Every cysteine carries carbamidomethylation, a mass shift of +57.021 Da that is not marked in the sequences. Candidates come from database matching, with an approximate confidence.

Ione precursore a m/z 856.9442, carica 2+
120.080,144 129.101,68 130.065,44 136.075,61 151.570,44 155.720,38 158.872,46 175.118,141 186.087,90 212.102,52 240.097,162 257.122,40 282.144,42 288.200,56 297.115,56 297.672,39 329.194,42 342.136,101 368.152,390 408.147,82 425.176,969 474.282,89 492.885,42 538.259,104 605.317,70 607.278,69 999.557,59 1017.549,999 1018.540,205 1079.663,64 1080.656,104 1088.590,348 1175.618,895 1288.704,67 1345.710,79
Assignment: [Gln->pyro-Glu]-QQQGLSAPTTLMWLR
ID confidence: firm, 99%
Runners-up: -
Elemental formula: C76H121N21O22S
Error: +1.3 ppm
Intensity explained: 80%
Cleavages seen: 10 of 14
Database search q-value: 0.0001
Neutral mass: 1711.874 Da
Ions assigned:
- 175.12: y1
- 288.20: y2
- 474.28: y3
- 605.32: y4
- 1017.55: y8
- 1088.59: y9
- 1175.62: y10
- 1288.70: y11
- 1345.71: y12
- 240.10: b2
- 368.15: b3
- 425.18: b4
- 538.26: b5
- 408.15: b4-NH3
- 607.28: b6-H2O
- 212.10: a2
- 186.09: int. QG
- 257.12: int. QQ

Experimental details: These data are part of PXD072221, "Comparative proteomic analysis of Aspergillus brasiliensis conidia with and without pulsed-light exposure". The sample material stems from Aspergillus brasiliensis CBS 101740. Proteins briefly migrated in SDS-PAGE, excised as a single band, cysteines alkylated, trypsin digested; label-free LC-MS/MS on a Q Exactive HF. Recorded for this sample: strain: CBS 101740; material: conidia; treatment: untreated control; dose: 0 J/cm2. Digestion enzyme: trypsin. The measurements were made on Q Exactive HF.